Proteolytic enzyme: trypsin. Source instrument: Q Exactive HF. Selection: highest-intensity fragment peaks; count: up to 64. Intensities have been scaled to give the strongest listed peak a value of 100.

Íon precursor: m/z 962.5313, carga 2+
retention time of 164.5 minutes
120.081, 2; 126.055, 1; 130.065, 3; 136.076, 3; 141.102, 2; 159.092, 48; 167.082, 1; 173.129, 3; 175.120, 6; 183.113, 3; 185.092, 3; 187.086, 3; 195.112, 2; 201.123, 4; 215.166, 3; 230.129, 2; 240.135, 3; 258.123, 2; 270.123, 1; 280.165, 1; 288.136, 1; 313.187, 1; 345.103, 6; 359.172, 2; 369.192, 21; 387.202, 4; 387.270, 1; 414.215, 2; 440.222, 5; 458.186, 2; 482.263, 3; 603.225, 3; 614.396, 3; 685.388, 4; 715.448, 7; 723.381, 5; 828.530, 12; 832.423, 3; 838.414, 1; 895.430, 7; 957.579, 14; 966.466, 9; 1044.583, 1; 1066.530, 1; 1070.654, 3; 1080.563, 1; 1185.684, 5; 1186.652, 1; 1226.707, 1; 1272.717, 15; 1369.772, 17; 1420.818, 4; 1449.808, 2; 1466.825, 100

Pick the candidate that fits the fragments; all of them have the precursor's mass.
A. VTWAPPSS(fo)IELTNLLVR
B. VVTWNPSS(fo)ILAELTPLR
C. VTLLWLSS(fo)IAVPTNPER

A

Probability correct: 90%
Peak identities:
immonium W 159.092
internal PS-H2O 167.082
a2 173.129
y1 175.120
b2-H2O 183.113
internal PS 185.092
internal PP 195.112
b2 201.123
internal WA-CO 230.129
internal WA 258.123
internal TW-H2O 270.123
internal TW 288.136
internal TWA 359.172
b3-H2O 369.192
b3 387.202
y3 387.270
b4-H2O 440.222
y5 614.396
y12 2+ 685.388
y6 715.448
y7 828.530
y8 957.579
y9 1070.654
y10 1185.684
y11 1272.717
y12 1369.772
y13-NH3 1449.808
y13 1466.825